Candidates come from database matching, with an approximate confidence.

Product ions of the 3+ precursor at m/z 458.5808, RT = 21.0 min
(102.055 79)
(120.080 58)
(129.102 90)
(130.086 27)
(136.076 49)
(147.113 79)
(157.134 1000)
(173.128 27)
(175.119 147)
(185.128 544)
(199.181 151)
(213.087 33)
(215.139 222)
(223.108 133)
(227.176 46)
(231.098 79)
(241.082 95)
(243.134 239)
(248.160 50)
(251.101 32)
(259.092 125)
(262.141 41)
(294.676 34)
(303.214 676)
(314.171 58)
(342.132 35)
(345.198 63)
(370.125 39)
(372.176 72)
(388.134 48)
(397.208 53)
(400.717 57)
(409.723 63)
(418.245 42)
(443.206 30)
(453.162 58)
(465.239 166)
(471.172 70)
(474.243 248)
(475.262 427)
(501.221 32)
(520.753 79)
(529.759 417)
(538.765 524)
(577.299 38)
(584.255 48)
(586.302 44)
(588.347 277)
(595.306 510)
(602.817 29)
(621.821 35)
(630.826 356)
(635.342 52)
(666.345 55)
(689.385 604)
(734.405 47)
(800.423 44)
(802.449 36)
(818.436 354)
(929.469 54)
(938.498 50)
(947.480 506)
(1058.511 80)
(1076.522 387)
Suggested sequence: LAIEEETLGDKR
Assignment confidence: almost certain
Mods: none | Precursor mass error: +0.6 ppm | Bond coverage: 11 of 11 | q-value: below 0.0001 | Protein's organism: Cellulophaga lytica
Peaks accounted for: 102.06 (imm. E), 157.13 (a2), 175.12 (y1), 185.13 (b2), 213.09 (internal ET-H2O), 215.14 (internal TL), 231.10 (internal ET), 241.08 (internal EE-H2O), 243.13 (internal IE), 259.09 (internal EE), 294.68 (y5^2), 303.21 (y2), 314.17 (internal AIE), 345.20 (y6^2), 370.13 (internal EEE-H2O), 372.18 (internal IEE), 388.13 (internal EEE), 397.21 (y10^3), 400.72 (y7-H2O^2), 409.72 (y7^2), 418.25 (y3), 465.24 (y8-H2O^2), 474.24 (y8^2), 475.26 (y4), 501.22 (internal IEEE), 529.76 (y9-H2O^2), 538.77 (y9^2), 586.30 (y10-H2O^2), 588.35 (y5), 595.31 (y10^2), 621.82 (y11-H2O^2), 630.83 (y11^2), 800.42 (y7-H2O), 818.44 (y7), 929.47 (y8-H2O), 947.48 (y8), 1058.51 (y9-H2O), 1076.52 (y9)

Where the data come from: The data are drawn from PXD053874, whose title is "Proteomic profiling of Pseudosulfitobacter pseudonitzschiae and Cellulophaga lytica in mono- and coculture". Species listed for the study: Cellulophaga lytica and Pseudosulfitobacter pseudonitzschiae. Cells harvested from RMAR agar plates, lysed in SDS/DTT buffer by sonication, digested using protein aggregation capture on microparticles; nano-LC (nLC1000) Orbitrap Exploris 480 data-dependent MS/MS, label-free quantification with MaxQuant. Sample details: material: cells from agar colonies; medium: RMAR agar (1.2% agar). The digesting enzyme was trypsin. Acquisition details: instrument Orbitrap Exploris 480, fragmentation HCD.